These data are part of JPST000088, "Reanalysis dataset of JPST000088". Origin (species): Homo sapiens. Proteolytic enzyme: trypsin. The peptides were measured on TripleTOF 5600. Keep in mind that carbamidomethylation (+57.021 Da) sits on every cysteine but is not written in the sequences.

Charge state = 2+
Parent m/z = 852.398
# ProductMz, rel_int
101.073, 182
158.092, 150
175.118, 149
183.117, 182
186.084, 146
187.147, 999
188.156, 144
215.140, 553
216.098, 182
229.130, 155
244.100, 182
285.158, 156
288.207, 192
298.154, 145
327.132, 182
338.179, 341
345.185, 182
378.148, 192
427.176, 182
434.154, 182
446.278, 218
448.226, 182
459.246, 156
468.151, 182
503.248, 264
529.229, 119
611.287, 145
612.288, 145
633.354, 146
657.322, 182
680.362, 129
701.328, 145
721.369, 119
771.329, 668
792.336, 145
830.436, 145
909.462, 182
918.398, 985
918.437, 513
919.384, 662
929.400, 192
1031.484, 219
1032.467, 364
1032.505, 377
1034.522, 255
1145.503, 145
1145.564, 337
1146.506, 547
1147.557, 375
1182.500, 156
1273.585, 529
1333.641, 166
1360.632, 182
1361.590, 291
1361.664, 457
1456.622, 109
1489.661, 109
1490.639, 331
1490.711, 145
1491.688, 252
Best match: TLESQNLFCCLYR
Chance of being right: 99%
Mods: only the fixed ones; Explained intensity: 32%; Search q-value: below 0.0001; Species: Homo sapiens; Order taken from the database: T1-L2, Q5-N6, C9-L11
Annotation: y1-NH3 (158.092) | y1 (175.118) | a2 (187.147) | b2 (215.140) | y2 (338.179) | int(CCL) (434.154) | y5 (771.329) | y6 (918.398) | y7 (1031.484) | y9 (1273.585) | y10 (1360.632) | y11 (1489.661)